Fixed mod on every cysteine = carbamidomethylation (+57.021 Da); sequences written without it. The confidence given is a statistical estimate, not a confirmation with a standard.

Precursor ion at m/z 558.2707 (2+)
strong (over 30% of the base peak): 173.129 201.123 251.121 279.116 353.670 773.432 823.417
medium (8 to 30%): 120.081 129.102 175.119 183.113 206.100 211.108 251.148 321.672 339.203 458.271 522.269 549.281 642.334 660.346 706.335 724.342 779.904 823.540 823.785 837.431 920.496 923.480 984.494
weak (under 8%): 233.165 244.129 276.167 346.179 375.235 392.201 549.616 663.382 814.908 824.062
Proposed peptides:
1. MFLW[Oxidation]M[Oxidation]VTR - 90%
Modifications: oxidation on W4 and oxidation on M5 | Molecular formula: C51H78N12O12S2 | Precursor error: -3.1 ppm | Explained intensity: 63% | Bonds covered: 7 of 7
Peak identities: imm F (120.081), internal VT-CO (173.129), y(1) (175.119), internal VT-H2O (183.113), internal VT (201.123), a(2) (251.121), y(2) (276.167), b(2) (279.116), y(5)-H2O^2+ (353.670), y(3) (375.235), b(3) (392.201), y(4)-CH4SO (458.271), y(4) (522.269), y(5)-CH4SO (660.346), y(5)-H2O (706.335), y(5) (724.342), y(6)-CH4SO (773.432), y(6) (837.431), y(7)-CH4SO (920.496), y(7) (984.494)

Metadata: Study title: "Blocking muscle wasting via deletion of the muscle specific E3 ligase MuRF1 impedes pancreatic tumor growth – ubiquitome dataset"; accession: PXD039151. The analysed material came from Mus musculus. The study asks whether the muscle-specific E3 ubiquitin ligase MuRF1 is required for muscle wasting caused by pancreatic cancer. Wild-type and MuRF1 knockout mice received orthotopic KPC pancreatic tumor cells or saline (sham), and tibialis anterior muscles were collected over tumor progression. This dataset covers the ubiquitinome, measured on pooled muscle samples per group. Cleavage enzyme: trypsin. Acquisition details: instrument Orbitrap Fusion Lumos, fragmentation HCD.